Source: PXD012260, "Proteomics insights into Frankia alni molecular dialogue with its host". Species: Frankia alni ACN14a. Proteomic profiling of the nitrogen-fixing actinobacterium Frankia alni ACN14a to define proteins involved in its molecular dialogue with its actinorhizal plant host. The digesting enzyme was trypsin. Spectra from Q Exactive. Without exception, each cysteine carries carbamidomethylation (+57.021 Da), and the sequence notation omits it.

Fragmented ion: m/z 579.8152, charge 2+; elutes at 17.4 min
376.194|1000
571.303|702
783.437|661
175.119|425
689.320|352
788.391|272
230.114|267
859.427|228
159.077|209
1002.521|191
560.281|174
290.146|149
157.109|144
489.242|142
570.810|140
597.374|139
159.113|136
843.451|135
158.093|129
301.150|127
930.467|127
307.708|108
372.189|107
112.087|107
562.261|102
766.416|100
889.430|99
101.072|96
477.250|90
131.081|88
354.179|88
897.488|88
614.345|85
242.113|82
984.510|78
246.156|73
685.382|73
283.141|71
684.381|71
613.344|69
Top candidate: RLVVEADGGSR
Match probability: 99%
Elemental formula: C47H83N17O17; Precursor mass error: +0.5 ppm; Share of listed intensity explained: 55%; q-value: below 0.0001; Source protein: Bifunctional protein (Ribonuclease H/phosphoglycerate mutase) (FRAAL2221, Q0RNL6); Taxon: Frankia alni; Neutral mass: 1157.616 Da; Order not shown by the fragments: V3-E5, A6-D7
Ion assignments: 112.087 -> immonium R-NH3, 157.109 -> y(1)-H2O, 158.093 -> y(1)-NH3, 175.119 -> y(1), 376.194 -> y(4), 562.261 -> y(6), 570.810 -> parent-H2O²⁺, 571.303 -> parent-NH3²⁺, 597.374 -> b(5), 766.416 -> b(7)-NH3, 783.437 -> b(7), 889.430 -> y(9), 897.488 -> b(9), 984.510 -> b(10), 1002.521 -> y(10)